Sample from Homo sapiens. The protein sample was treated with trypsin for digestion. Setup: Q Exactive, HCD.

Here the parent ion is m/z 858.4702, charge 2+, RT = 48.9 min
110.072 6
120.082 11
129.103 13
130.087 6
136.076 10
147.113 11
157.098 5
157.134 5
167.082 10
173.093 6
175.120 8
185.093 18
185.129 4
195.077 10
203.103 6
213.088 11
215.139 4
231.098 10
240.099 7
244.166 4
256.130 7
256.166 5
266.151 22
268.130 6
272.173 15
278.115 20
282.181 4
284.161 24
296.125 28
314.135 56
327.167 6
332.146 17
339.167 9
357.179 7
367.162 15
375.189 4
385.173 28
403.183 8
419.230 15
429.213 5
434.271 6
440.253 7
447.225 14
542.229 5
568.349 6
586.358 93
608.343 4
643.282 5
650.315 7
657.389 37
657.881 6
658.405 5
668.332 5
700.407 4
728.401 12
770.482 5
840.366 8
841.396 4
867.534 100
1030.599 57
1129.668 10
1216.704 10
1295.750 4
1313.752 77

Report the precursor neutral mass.
Neutral mass: 1714.926 Da; formula: (m/z − 1.00728) × 2.

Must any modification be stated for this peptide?
No modifications to list.

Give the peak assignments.
- y1 +K, 147.113
- y6, 586.358
- y8 +LA, 770.482
- y9 +P, 867.534
- y9^2, 434.271
- y10 +Y, 1030.599
- y11 +V, 1129.668
- y12 +S, 1216.704
- y13 +P, 1313.752
- b2 +ET, 231.098
- b3 +T, 332.146
- b4 +A, 403.183
- y1-18, 129.103
- y1-17, 130.087
- y6-18, 568.349
- y13-18, 1295.750
- b2-18, 213.088
- b3-18, 314.135
- b4-18, 385.173
- b7-18, 668.332
- a2, 203.103
- a4, 375.189
- internal-PS-28, 157.098
- internal-LA-28, 157.134
- internal-PS-18, 167.082
- internal-TA, 173.093
- internal-PS, 185.093
- internal-LA, 185.129
- internal-APS, 256.130
- internal-PSV-18, 266.151
- internal-PLA, 282.181
- internal-PSV, 284.161
- internal-APGT, 327.167
- internal-TAPS, 357.179
- internal-PGTAL, 440.253
- internal-PSVY, 447.225
- imm Y, 136.076

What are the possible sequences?
ETTAPSVYPLAPGTALK, 0.99

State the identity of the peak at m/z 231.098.
The peak at m/z 231.098 comes from b2, that is, the first 2 residues (ET), charge 1+.